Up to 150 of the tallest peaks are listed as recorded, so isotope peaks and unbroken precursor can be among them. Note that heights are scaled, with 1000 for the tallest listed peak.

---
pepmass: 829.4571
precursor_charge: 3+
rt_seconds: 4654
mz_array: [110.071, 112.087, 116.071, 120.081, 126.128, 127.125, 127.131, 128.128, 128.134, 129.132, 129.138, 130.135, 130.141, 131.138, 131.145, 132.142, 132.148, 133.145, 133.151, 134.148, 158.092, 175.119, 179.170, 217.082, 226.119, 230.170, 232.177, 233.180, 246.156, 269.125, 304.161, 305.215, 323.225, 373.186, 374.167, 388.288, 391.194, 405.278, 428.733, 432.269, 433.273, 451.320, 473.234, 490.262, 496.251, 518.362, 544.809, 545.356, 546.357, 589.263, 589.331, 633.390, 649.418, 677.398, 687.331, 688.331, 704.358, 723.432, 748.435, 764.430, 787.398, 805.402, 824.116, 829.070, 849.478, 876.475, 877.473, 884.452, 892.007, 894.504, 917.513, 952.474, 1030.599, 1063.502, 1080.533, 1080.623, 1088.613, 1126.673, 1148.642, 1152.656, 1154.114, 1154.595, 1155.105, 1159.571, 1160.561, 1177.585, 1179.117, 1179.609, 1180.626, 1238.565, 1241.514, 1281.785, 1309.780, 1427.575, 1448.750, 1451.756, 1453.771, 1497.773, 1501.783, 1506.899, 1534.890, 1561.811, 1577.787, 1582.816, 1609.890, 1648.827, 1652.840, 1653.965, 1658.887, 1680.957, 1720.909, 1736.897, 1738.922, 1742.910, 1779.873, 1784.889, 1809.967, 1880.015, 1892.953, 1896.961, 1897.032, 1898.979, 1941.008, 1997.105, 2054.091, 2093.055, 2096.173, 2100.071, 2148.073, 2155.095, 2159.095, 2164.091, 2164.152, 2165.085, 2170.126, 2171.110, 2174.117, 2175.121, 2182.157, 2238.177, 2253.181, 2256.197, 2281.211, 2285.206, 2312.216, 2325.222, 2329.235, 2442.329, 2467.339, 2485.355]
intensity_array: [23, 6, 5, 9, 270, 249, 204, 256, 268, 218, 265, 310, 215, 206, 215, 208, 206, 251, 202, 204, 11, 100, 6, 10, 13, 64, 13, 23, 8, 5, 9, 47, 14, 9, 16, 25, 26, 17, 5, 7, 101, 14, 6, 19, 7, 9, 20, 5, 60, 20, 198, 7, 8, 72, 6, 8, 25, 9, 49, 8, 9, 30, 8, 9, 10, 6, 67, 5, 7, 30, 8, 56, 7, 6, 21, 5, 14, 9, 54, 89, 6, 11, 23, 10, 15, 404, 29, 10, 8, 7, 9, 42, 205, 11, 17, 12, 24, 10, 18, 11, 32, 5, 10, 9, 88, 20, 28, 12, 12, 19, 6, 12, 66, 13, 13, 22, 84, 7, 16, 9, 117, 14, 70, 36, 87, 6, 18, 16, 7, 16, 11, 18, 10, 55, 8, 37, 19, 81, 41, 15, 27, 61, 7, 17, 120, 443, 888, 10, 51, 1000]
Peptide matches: {"(+304.21)-QLMAEK(+304.21)PQFTDVVSER": 0.99}
Mods: a TMTpro tag on the N-terminus and a TMTpro tag on K6 | Elemental formula: C97[13C]14H182N24[15N]4O33S | Precursor error: -0.0 ppm | Cleavages seen: 15 of 15 | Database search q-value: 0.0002 | Precursor neutral mass: 2485.349 Da | Residues whose order the peaks leave open: none
Matched peaks:
112.09: immonium R-NH3
120.08: immonium F
126.13: reporter ion
127.13: reporter ion
127.13: reporter ion
128.13: reporter ion
128.13: reporter ion
129.13: reporter ion
129.14: reporter ion
130.14: reporter ion
130.14: reporter ion
131.14: reporter ion
131.15: reporter ion
132.14: reporter ion
132.15: reporter ion
133.15: reporter ion
133.15: reporter ion
134.15: reporter ion
158.09: y1-NH3
175.12: y1
304.16: y2
305.22: cleaved tag
373.19: y3-H2O
374.17: y3-NH3
391.19: y3
405.28: a1
433.27: b1
473.23: y4-NH3
490.26: y4
518.36: a2
546.36: b2
589.26: internal PQFTD
589.33: y5
633.39: internal AEK(+304.21)
677.40: b3
687.33: y6-NH3
688.33: internal PQFTDV
704.36: y6
748.44: b4
764.43: internal MAEK(+304.21)
787.40: y7-H2O
805.40: y7
849.48: a5
877.47: b5
892.01: b10^2
952.47: y8
1063.50: y9-NH3
1080.53: y9
1159.57: y10-H2O
1160.56: y10-NH3
1177.59: y10
1281.79: a6
1309.78: b6
1506.90: a8
1534.89: b8
1609.89: y11
1720.91: y12-H2O
1738.92: y12
1809.97: y13
1880.02: b11-H2O
1941.01: y14
1997.11: b12
2054.09: y15
2096.17: b13

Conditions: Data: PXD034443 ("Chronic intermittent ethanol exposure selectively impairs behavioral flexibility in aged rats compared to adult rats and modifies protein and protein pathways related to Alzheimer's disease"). Species of origin: Rattus norvegicus. Digested with trypsin. For these measurements the instrument was Q Exactive HF.